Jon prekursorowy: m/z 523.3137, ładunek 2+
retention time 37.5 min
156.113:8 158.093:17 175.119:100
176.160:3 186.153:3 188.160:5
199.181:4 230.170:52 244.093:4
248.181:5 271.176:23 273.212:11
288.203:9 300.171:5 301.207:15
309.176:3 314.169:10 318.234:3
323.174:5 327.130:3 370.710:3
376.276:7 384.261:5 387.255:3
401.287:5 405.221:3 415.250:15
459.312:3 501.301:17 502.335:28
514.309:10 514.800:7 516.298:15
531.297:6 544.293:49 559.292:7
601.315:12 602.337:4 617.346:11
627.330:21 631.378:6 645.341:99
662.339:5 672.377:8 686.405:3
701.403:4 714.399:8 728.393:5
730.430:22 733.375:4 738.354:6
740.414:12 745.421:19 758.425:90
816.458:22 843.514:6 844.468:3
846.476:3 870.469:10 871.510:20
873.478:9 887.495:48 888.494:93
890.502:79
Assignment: [TMT6plex]-ANETLLR - near certain
Modified residues: a TMT 6/10/11-plex tag on the N-terminus; Elemental formula: C42[13C]4H81N12[15N]O14; Calculated monoisotopic mass: 1044.6130 Da; Precursor mass error: -0.2 ppm; Explained intensity: 62%; Bond coverage: 6 of 6; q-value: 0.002; Organism: Drosophila melanogaster; Precursor neutral mass: 1044.613 Da
Assignments:
mz,ion
175.119,y1
645.341,b4
758.425,b5
230.170,intact tag
544.293,b3
502.335,y4
271.176,y2-NH3
730.430,a5
627.330,b4-H2O
871.510,b6
745.421,y6
158.093,y1-NH3
301.207,b1
516.298,a3
415.250,b2
740.414,b5-H2O
617.346,a4
273.212,a1
514.309,precursor-H2O 2+
288.203,y2
514.800,precursor-NH3 2+
631.378,y5
843.514,a6
384.261,y3-NH3
401.287,y3
728.393,y6-NH3
244.093,internal NE
387.255,a2

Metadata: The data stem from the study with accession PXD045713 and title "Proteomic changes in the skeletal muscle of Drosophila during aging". The biological source of the sample is Drosophila melanogaster. Experimental condition: run type: fraction series; strain: w1118; material: thorax (skeletal muscle), male; mixed conditions: age 1 week and 8 weeks; fraction: 12. The sample was digested using trypsin. Setup: Orbitrap Fusion, HCD.